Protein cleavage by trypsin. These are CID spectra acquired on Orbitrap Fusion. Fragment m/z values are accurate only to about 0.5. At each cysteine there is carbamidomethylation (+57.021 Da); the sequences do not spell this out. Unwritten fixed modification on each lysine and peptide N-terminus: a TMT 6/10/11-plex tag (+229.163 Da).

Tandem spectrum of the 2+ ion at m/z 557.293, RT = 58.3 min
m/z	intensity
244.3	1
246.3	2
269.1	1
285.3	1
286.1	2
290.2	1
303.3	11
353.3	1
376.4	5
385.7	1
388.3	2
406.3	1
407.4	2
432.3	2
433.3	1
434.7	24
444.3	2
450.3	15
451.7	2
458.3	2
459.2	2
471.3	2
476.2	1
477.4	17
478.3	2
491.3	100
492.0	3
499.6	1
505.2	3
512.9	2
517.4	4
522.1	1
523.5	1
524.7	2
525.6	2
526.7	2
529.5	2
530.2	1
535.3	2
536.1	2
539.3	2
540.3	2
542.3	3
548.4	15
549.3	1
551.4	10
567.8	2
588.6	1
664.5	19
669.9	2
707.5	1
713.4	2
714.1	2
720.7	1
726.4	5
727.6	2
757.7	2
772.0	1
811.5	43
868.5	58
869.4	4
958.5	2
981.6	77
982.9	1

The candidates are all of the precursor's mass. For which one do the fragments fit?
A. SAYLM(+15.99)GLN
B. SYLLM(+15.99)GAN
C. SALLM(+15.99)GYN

SAYLM(+15.99)GLN (A).

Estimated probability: 0.99
Labelled peaks: 246.3 y2, 303.3 y3, 450.3 y4, 548.4 parent-H2O++, 551.4 b3, 664.5 b4, 726.4 y6, 727.6 y6 13C, 811.5 b5, 868.5 b6, 869.4 b6 13C, 981.6 b7